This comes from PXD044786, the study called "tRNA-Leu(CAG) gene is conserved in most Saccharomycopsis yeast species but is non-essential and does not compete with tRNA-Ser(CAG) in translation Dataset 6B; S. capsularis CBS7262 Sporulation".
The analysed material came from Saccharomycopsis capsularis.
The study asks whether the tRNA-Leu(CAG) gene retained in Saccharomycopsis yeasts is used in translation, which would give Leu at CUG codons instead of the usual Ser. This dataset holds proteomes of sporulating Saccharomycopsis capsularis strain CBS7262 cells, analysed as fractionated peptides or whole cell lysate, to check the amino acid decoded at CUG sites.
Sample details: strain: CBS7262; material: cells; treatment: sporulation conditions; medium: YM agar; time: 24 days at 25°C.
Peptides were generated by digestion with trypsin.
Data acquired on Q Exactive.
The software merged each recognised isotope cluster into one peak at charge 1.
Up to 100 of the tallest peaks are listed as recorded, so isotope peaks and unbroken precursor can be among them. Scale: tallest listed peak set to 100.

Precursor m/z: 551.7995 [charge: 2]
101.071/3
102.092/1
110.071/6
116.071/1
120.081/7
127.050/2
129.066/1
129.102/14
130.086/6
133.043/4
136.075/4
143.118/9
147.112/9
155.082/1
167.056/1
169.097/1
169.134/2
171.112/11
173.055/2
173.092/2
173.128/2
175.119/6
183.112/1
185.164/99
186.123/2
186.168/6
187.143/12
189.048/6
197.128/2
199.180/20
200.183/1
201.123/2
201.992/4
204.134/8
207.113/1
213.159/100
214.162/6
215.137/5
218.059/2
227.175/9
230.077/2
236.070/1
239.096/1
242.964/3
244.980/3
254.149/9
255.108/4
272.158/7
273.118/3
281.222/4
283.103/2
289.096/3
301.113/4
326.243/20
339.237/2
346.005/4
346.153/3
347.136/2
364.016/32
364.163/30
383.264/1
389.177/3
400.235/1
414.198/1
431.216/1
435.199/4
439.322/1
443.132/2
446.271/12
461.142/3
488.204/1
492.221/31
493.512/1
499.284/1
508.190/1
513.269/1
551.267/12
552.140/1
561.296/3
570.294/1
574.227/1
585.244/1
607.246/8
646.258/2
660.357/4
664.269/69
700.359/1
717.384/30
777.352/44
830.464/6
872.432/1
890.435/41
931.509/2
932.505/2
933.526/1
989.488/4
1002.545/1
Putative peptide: IVILGDGAC[Carbamidomethyl]GK
Reliability: 99%
Mods: carbamidomethylation on C9 | Monoisotopic mass: 1101.5852 Da | Bond coverage: 9 of 10 | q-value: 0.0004 | Precursor neutral mass: 1101.584 Da
Matched peaks: 101.071 int(GA-CO), 129.066 int(GA), 129.102 y1-H2O, 130.086 y1-NH3, 133.043 C(cam) immonium, 143.118 int(LG-CO), 147.112 y1, 171.112 int(LG), 173.055 int(GD), 185.164 a2, 186.123 y2-H2O, 186.168 a2 isotope, 199.180 int(IL-CO), 200.183 int(IL-CO) isotope, 204.134 y2, 213.159 b2, 214.162 b2 isotope, 218.059 int(C[Carbamidomethyl]G), 227.175 int(IL), 230.077 int(GDG), 289.096 int(GAC[Carbamidomethyl]), 301.113 int(GDGA), 326.243 b3, 346.153 y3-H2O, 347.136 y3-NH3, 364.163 y3, 383.264 int(VILG), 389.177 y8^2, 435.199 y4, 439.322 b4, 492.221 y5, 607.246 y6, 646.258 y7-H2O, 664.269 y7, 777.352 y8, 872.432 y9-H2O, 890.435 y9